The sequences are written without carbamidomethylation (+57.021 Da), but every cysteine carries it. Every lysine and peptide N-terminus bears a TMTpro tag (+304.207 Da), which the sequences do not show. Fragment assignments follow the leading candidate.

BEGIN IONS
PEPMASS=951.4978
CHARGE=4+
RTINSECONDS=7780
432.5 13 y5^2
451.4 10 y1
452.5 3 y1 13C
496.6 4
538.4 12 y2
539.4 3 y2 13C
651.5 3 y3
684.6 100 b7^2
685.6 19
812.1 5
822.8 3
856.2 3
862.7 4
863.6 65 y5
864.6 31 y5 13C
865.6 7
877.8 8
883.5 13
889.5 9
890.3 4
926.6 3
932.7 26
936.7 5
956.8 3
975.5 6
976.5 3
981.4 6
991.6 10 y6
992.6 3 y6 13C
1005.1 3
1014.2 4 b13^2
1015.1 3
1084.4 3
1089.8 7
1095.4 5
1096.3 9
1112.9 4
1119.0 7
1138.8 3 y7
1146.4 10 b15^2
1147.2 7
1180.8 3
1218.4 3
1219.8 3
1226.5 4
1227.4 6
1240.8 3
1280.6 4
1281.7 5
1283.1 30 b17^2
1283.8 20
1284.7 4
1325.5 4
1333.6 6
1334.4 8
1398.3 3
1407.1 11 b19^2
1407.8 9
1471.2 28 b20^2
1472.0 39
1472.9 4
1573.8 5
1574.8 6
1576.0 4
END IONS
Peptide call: AGEMELKPFNGEDYTCITFQPDLSK (prob. 99%)
Modified residues: only the fixed ones
Chemical formula: C151[13C]21H267N33[15N]6O52S2
Calculated mass: 3801.9415 Da
Precursor mass error: +5.4 ppm
Intensity explained: 51%
Cleavages seen: 10 of 24
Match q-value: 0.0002
Protein match: DNA topoisomerase 2-alpha (TOP2A, P11388)
Species: Homo sapiens
Measured neutral mass: 3801.962 Da

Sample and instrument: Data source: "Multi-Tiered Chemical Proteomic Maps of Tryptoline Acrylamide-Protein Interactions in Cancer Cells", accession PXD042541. Sample from Homo sapiens. The study maps protein targets of stereochemically defined, alkyne-tagged tryptoline acrylamide electrophiles (stereoprobes) in human cancer cells. It combines protein-directed and cysteine-directed activity-based protein profiling of compound-treated cells. Each run appears to combine several compound treatments in one multiplexed sample. Conditions of this sample: strain: Ramos; material: cells. Proteins were digested with trypsin. Fragmentation was done with CID. Fragment tolerance: 0.5 m/z.